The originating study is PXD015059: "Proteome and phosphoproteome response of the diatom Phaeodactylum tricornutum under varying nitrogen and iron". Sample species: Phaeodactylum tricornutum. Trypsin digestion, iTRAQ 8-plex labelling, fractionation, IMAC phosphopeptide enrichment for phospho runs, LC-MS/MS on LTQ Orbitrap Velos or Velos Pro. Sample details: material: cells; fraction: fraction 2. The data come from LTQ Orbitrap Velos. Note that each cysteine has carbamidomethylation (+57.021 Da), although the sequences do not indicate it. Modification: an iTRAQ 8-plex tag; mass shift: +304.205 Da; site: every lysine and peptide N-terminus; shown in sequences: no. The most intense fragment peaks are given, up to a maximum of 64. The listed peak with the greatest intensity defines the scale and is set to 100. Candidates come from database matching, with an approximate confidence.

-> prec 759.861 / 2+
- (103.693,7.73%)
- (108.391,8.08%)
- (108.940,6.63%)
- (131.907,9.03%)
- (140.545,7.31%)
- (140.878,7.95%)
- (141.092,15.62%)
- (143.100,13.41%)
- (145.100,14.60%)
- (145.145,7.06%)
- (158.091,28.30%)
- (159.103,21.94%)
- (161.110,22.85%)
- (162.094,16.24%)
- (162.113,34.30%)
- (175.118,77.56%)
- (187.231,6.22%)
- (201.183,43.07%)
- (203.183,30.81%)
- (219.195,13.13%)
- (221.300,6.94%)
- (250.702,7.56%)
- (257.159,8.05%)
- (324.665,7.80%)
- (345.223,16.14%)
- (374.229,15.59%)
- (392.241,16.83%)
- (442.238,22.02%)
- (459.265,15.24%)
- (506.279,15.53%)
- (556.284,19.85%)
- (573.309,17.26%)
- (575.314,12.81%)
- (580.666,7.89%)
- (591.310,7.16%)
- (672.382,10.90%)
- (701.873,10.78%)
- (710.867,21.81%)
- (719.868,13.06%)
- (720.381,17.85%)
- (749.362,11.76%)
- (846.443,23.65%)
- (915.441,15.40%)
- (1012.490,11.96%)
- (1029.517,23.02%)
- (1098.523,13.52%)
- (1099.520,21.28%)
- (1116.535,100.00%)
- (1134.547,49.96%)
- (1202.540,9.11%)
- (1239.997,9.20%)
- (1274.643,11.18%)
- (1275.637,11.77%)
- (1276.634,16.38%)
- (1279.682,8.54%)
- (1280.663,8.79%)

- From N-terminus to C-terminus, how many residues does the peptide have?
  Its length is 11 residues.

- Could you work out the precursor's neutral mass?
  Mass (neutral) 1517.707 Da, computed as (m/z − 1.00728) × 2.

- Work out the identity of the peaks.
  158.09 y1-NH3 | 175.12 y1 | 345.22 y3 | 392.24 b1 | 442.24 y4-NH3 | 459.27 y4 | 506.28 b2 | 556.28 y5-NH3 | 573.31 y5 | 575.31 b3-H3PO4 | 672.38 y6 | 710.87 parent-H3PO4^2 | 749.36 b5-H3PO4 | 846.44 y8 | 1029.52 y10-H3PO4

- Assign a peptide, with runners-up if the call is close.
  SNS[Phospho]SSVNNGLR
Assignment confidence: 95%

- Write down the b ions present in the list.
  b1 and b2.

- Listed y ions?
  y1, y3, y4, y5, y6 and y8.

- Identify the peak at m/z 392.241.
  The peak at m/z 392.241 is the ion b1, which here means the first residue (S), charge 1+.